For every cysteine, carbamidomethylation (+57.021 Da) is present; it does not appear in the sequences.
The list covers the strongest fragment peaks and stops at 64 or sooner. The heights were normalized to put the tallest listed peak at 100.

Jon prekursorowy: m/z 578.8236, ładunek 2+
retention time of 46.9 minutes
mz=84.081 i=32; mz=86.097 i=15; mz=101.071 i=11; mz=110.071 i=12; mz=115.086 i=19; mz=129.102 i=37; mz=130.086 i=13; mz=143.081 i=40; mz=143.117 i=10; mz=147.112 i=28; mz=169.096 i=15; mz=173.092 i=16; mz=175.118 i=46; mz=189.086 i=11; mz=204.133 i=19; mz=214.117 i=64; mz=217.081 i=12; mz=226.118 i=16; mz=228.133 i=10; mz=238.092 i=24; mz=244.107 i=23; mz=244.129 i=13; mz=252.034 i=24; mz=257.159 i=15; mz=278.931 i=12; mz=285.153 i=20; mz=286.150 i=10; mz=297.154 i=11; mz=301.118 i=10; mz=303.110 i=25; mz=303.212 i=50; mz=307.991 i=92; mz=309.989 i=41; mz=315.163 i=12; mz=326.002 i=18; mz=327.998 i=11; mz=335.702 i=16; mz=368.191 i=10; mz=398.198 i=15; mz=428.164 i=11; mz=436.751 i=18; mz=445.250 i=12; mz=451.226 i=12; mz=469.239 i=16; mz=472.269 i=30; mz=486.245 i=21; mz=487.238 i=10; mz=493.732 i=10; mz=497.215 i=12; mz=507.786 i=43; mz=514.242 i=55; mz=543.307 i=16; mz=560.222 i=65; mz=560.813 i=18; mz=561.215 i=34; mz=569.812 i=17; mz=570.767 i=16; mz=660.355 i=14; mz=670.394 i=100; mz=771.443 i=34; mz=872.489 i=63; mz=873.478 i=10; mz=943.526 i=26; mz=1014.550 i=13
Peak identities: y1 +R at 175.118, y6 at 670.394, y6 2+ at 335.702, y7 +T at 771.443, y8 +T at 872.489, y8 2+ at 436.751, y9 +A at 943.526, y9 2+ at 472.269, y10 2+ +A at 507.786, y11 2+ +A at 543.307, b2 +AA at 143.081, b3 +A at 214.117, b4 +A at 285.153, b5-H2O at 368.191, b6-H2O at 469.239, a2 at 115.086, a4 at 257.159, precursor-H2O 2+ at 569.812, internal AAT-H2O at 226.118, internal AAT at 244.129, internal PQA at 297.154, internal AAAT at 315.163, internal TPQA at 398.198, imm. K-NH3 at 84.081, imm. Q at 101.071
Top candidate: AAAATTPQAKAR [99%]
Modifications: none
Elemental formula: C48H85N17O16
Theoretical neutral mass: 1155.6360 Da
Precursor error: -2.9 ppm
Residues the ladder does not order: P7-A11

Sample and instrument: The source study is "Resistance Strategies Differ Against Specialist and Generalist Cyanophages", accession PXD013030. The sample: organism: Synechococcus; treatment: cyanophage infection. Digested with trypsin. Data were collected with HCD fragmentation on Q Exactive.